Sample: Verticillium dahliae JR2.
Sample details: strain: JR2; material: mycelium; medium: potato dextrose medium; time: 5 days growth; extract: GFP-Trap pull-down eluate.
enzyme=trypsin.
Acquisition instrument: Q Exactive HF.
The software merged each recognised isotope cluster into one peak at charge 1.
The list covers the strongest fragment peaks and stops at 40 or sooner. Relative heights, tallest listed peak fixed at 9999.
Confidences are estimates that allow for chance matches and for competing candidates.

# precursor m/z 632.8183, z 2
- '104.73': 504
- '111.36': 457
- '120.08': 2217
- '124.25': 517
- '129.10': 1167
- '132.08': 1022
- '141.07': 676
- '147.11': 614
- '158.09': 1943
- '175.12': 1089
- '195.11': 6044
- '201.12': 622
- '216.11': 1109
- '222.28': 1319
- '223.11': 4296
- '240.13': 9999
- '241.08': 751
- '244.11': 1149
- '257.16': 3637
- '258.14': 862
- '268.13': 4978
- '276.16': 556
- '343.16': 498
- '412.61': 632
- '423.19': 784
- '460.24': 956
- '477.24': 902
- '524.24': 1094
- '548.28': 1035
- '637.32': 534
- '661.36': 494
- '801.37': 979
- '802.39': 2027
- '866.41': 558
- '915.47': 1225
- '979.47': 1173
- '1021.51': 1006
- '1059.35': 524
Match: GWGTTTLAGSTGR, 90%
Modifications: none
Precursor mass error: +1.0 ppm
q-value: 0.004
Protein: Serine-rich protein (BJF96_g4228, A0A2J8D431)
Protein positions: 261-273
Peak assignments: y_1-NH3 (158.09), y_1 (175.12), a_2 (216.11), b_2 (244.11), y_5 (477.24), y_6 (548.28), y_7 (661.36), y_11 (1021.51)